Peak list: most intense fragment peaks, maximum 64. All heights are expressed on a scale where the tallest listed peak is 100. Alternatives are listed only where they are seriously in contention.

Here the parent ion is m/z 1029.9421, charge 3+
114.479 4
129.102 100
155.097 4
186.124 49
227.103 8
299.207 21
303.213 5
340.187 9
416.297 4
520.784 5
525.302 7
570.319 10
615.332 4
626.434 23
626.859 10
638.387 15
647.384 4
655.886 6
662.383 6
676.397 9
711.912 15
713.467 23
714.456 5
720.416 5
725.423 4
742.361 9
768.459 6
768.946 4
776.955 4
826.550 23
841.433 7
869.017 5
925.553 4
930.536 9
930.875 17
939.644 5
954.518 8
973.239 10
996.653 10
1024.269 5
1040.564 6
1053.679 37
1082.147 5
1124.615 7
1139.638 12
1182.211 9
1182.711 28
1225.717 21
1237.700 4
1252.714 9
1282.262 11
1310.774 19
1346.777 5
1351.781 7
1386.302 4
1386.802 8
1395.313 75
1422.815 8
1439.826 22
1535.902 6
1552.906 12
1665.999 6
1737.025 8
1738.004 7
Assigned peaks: y1-H2O = 129.102, GK internal = 186.124, PE internal = 227.103, b3 = 299.207, y2 = 303.213, PEI internal = 340.187, y3 = 416.297, b10 2+ = 520.784, b5 = 525.302, b11 2+ = 570.319, y5 = 626.434, b12 2+ = 626.859, b6 = 638.387, y12-NH3 2+ = 647.384, y12 2+ = 655.886, b13 2+ = 676.397, b14 2+ = 711.912, y6 = 713.467, y13 2+ = 720.416, b7 = 725.423, b15 2+ = 768.459, y14 2+ = 776.955, y7 = 826.550, y16 2+ = 869.017, y26 3+ = 930.536, y26 3+ iso1 = 930.875, y8 = 939.644, y27 3+ = 973.239, y9 = 996.653, prec-NH3 3+ = 1024.269, b10 = 1040.564, y10 = 1053.679, y20 2+ = 1082.147, b11 = 1139.638, y22 2+ = 1182.211, y11 = 1182.711, y23 2+ = 1225.717, b12 = 1252.714, y24 2+ = 1282.262, y12 = 1310.774, y25 2+ = 1346.777, b13 = 1351.781, y26-H2O 2+ = 1386.302, y26-NH3 2+ = 1386.802, y26 2+ = 1395.313, b14 = 1422.815, y13 = 1439.826, b15 = 1535.902, y14 = 1552.906, y15 = 1665.999, y16 = 1737.025
Best hit: LGKPEISSLDVLVALLEQEGGILSPILRK (confidence 99%)
Modifications: none
Molecular formula: C140H243N35O42
Theoretical neutral mass: 3086.7955 Da
Error: +2.9 ppm
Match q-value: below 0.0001
From protein: Chaperone protein ClpB (clpB, B2UQD4)
Protein positions: 23-51
Protein's organism: Akkermansia muciniphila
Order not fixed by the main ion series: L1-G2, S8-L9, P25-I26, R28-K29

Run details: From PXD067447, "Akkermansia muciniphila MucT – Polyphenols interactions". Species sampled: Akkermansia muciniphila ATCC BAA-835. Proteins were subjected to digestion with trypsin. Acquisition: HCD on Orbitrap Exploris 480.